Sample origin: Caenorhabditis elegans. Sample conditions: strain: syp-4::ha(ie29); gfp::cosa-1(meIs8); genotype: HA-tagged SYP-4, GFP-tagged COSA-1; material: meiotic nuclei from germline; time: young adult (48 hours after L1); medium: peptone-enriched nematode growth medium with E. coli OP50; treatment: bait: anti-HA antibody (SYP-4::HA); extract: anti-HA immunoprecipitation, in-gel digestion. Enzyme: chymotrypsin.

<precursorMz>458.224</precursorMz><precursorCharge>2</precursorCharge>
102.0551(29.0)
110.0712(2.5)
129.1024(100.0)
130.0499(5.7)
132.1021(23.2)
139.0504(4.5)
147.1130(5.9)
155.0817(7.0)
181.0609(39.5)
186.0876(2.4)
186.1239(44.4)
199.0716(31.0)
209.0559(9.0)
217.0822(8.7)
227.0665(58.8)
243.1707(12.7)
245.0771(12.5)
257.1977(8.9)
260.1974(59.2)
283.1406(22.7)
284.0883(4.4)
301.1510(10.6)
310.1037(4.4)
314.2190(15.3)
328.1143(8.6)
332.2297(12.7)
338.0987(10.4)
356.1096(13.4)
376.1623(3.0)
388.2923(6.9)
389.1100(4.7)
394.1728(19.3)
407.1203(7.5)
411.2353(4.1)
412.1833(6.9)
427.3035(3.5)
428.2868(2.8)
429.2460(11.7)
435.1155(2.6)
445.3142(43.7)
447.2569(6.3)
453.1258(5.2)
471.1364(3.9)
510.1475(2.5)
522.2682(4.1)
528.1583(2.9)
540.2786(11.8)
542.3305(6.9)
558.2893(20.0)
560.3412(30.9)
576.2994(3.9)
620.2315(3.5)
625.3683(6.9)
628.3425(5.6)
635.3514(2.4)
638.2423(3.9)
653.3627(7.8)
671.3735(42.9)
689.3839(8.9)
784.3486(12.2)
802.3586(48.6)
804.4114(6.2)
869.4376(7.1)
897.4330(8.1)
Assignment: (pyro)-QDEDGKKL (prob. 99%)
Mods: cyclisation to pyroglutamate on the N-terminus | Molecular formula: C38H62N10O16 | Theoretical neutral mass: 914.4345 Da | Matched intensity: 58% | Bond coverage: 7 of 7 | Protein: Large ribosomal subunit protein uL3 (rpl-3, P50880) | Location: 138-145 | Protein's organism: Caenorhabditis elegans | Observed mass: 914.433 Da | Stretches of unproven order: none
Assigned peaks: y2 (260.1974), b2 (227.0665), int GK (186.1239), y4 (445.3142), y6-H2O (671.3735), a2 (199.0716), y5 (560.3412), E immonium (102.0551), y1 (132.1021), int GKK (314.2190), b3 (356.1096), y2-NH3 (243.1707), int DE (245.0771), b7 (784.3486), int DGKK (429.2460), int DGK (301.1510), b3-H2O (338.0987), b2-H2O (209.0559), y6 (689.3839), int KK (257.1977), int DE-CO (217.0822), a3 (328.1143), y5-H2O (542.3305), y3 (388.2923), y7 (804.4114), b4-H2O (453.1258), b6-H2O (638.2423), b4 (471.1364), y4-H2O (427.3035), b5 (528.1583), y4-NH3 (428.2868), b5-H2O (510.1475)